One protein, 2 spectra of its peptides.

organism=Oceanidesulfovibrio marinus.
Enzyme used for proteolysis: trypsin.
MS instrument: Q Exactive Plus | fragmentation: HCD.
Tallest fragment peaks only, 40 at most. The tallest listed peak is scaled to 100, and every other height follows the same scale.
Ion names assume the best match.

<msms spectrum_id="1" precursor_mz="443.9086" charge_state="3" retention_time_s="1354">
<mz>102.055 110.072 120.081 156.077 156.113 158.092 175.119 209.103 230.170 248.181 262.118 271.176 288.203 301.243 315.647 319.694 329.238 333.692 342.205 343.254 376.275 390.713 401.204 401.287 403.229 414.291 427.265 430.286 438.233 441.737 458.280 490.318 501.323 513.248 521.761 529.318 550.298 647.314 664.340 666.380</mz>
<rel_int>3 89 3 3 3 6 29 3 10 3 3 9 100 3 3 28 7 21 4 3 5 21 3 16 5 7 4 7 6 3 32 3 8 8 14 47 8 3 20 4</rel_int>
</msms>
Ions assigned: 175.119 (y1 +R); 288.203 (y2 +I); 403.229 (y3 +D); 550.298 (y4 +F); 664.340 (y5 +N); 401.204 (y6++ +H); 329.238 (b1 +(+229.16)-V); 458.280 (b2 +E); 529.318 (b3 +A); 666.380 (b4 +H); 333.692 (b4++); 390.713 (b5++ +N); 521.761 (b7++ +FD); 158.092 (y1-NH3); 271.176 (y2-NH3); 647.314 (y5-NH3); 513.248 (b7-NH3++); 301.243 (a1); 430.286 (a2); 501.323 (a3); 438.233 (p-NH3+++); 209.103 (AH internal); 262.118 (NF internal); 102.055 (E immonium); 110.072 (H immonium); 120.081 (F immonium); 230.170 (cleaved tag)
Candidate: (+229.16)-VEAHNFDIR
Est. probability: 99%

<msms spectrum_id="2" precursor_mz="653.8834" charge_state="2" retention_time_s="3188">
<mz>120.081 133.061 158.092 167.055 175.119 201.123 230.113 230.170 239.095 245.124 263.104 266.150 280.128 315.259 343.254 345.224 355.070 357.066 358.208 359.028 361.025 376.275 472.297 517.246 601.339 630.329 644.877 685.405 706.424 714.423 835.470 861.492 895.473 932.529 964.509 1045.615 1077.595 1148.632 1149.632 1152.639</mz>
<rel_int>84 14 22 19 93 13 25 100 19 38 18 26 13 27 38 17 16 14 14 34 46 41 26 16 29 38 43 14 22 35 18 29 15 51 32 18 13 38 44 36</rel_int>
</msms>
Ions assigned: 175.119 (y1 +R); 706.424 (y6); 835.470 (y7 +E); 964.509 (y8 +E); 343.254 (b1 +(+229.16)-L); 472.297 (b2 +E); 601.339 (b3 +E); 714.423 (b4 +L); 861.492 (b5 +F); 932.529 (b6 +A); 1045.615 (b7 +L); 158.092 (y1-NH3); 245.124 (y2-NH3); 358.208 (y3-NH3); 315.259 (a1); 644.877 (p-H2O++); 201.123 (LS internal); 120.081 (F immonium); 230.170 (cleaved tag)
Candidate: (+229.16)-LEELFALSR
Est. probability: 99%

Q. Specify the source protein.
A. Protein translocase subunit SecA (secA, A0A6P1ZP92).

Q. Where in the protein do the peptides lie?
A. VEAHNFDIR (587-595), LEELFALSR (663-671).

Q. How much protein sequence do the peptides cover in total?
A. Together they cover 18 out of 839 residues (2%).